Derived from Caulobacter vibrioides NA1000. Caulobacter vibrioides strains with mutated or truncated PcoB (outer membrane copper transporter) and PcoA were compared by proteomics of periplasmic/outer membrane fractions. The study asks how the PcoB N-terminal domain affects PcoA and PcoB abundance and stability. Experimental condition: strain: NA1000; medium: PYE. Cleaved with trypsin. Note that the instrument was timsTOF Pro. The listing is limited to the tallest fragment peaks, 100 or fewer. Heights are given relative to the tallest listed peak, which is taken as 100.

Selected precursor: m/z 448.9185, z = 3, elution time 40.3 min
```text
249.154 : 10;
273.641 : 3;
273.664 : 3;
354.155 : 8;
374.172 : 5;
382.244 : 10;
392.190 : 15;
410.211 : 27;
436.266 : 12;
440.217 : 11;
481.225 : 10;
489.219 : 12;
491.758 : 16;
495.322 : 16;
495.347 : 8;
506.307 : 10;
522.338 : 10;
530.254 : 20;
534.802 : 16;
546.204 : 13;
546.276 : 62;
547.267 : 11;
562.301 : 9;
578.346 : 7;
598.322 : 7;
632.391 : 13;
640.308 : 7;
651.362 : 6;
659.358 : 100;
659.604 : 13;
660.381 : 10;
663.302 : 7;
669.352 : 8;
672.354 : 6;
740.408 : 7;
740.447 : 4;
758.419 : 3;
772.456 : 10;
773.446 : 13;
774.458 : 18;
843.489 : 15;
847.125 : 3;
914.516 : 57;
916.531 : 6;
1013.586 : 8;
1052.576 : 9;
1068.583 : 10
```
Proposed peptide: YLGPAALLHAYR
Assignment confidence: 99%
Close rivals: none found
PTMs: none
Formula: C64H97N17O15
Calculated monoisotopic mass: 1343.7350 Da
Share of listed intensity explained: 43%
Measured neutral mass: 1343.734 Da
Order not shown by the fragments: Y1-L2, G3-P4, H9-R12
Annotation: 546.28 is y4; 273.64 is y4 2+; 659.36 is y5; 772.46 is y6; 843.49 is y7; 914.52 is y8; 1068.58 is y10; 534.80 is y10 2+; 392.19 is y3-NH3